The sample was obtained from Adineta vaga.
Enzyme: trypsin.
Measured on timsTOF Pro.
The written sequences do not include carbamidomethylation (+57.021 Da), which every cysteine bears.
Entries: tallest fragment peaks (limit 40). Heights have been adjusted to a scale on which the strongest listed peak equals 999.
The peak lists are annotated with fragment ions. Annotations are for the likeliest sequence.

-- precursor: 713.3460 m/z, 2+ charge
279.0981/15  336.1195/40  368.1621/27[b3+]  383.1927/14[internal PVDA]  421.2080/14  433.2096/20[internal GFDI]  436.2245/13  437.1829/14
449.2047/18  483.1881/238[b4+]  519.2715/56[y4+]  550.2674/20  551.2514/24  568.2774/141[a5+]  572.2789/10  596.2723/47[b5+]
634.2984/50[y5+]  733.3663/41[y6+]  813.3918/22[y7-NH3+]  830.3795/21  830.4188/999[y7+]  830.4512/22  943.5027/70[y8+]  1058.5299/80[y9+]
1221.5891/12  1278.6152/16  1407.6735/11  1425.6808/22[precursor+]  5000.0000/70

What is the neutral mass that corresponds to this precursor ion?
It comes to 1424.677 Da, via (m/z − 1.00728) × 2.

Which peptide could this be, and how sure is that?
* YGFDIPVDAICR (prob. 99%)

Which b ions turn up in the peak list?
b3, b4 and b5.

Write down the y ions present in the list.
y4, y5, y6, y7, y8 and y9.

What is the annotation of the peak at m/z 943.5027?
The peak at m/z 943.5027 comes from y8+, that is, the last 8 residues (IPVDAICR), charge 1+.

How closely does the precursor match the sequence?
m/z (calc) = 713.3452; error = +1.1 ppm.